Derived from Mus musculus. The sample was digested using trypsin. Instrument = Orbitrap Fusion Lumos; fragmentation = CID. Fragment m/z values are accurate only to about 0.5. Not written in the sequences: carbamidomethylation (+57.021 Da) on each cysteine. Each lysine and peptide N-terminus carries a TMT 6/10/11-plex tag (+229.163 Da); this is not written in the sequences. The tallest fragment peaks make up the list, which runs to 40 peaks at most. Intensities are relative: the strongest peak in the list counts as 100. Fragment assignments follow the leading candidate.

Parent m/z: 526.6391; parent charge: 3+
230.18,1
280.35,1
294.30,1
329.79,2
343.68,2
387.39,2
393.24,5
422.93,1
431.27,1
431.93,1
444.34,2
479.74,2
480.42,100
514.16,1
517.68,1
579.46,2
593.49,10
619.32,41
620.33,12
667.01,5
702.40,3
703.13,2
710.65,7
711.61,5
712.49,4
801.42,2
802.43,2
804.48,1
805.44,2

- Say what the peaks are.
  393.24 y3; 480.42 b5++; 593.49 b7++; 619.32 y5; 620.33 y5 isotope; 667.01 b8++; 702.40 b9++

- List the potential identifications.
  KVSADPEFAR
Reliability: confident, 99%

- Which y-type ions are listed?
  y3 and y5.

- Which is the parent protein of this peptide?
  Carbonyl reductase [NADPH] 2 (Cbr2, P08074), residues 189 to 198.